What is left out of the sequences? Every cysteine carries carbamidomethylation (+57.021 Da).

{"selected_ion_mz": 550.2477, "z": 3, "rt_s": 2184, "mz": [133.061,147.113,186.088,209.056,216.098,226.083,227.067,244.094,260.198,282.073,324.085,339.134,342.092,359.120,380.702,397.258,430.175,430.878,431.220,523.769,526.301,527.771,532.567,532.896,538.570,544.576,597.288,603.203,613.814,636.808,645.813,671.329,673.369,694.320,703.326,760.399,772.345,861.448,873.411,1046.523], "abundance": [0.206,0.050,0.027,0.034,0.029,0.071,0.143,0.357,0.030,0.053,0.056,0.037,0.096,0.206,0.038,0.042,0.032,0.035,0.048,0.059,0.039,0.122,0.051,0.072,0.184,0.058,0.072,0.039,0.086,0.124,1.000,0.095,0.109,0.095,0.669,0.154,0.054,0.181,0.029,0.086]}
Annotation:
- y1 +K, 147.113
- y2 +L, 260.198
- y3 +H, 397.258
- y4 +E, 526.301
- y5 +F, 673.369
- y6 +S, 760.399
- y6^2, 380.702
- y7 +T, 861.448
- y9 +GQ, 1046.523
- y9^2, 523.769
- y10^2 +M[Oxidation], 597.288
- y11^2 +P, 645.813
- y11^3, 430.878
- y12^2 +D, 703.326
- b2 +DQ, 244.094
- b3 +D, 359.120
- b5 +PM[Oxidation], 603.203
- y11-64^2, 613.814
- y11-18^2, 636.808
- y12-64^2, 671.329
- y12-18^2, 694.320
- b2-18, 226.083
- b2-17, 227.067
- b3-17, 342.092
- a2, 216.098
- parent-17^3, 544.576
- GQ internal, 186.088
- PM[Oxidation]GQ internal, 430.175
Peptide matches: {"DQDPM[Oxidation]GQTSFEHLK": "firm, 99%"}
PTMs: oxidation on M5
Theoretical neutral mass: 1647.7199 Da
Bonds covered: 11 of 13
From protein: Putative protein-lysine deacylase ABHD14B (ABHD14B, Q96IU4)
Organism: Homo sapiens
Precursor neutral mass: 1647.721 Da

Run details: Taxonomy: Homo sapiens. Fragmented by HCD.